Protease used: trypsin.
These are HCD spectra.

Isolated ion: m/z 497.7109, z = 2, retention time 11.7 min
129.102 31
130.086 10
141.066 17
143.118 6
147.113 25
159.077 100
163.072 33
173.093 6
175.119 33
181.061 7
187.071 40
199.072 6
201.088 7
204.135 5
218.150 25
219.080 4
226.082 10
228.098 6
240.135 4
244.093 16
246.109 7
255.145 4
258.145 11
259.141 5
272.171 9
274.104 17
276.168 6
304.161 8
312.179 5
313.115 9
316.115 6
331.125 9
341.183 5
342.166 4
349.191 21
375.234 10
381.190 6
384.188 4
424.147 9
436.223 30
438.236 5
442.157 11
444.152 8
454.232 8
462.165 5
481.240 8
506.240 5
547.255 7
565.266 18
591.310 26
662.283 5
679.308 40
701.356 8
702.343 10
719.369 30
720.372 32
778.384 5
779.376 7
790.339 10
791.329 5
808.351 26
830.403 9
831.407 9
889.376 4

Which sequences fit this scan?
DAENESMAK
ID confidence: almost certain
Other possibilities: n/a

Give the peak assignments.
mz,ion
129.102,y1-H2O
130.086,y1-NH3
147.113,y1
159.077,a2
173.093,AE-CO internal
187.071,b2
201.088,AE internal
218.150,y2
219.080,SM internal
226.082,EN-H2O internal
244.093,EN internal
313.115,NES-H2O internal
316.115,b3
331.125,NES internal
349.191,y3
436.223,y4
462.165,NESM internal
547.255,y5-H2O
565.266,y5
662.283,y6-NH3
679.308,y6
790.339,y7-H2O
791.329,y7-NH3
808.351,y7

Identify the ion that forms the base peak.
At m/z 159.077 the ion is a2, which denotes the first 2 residues (DA), charge 1+, minus CO.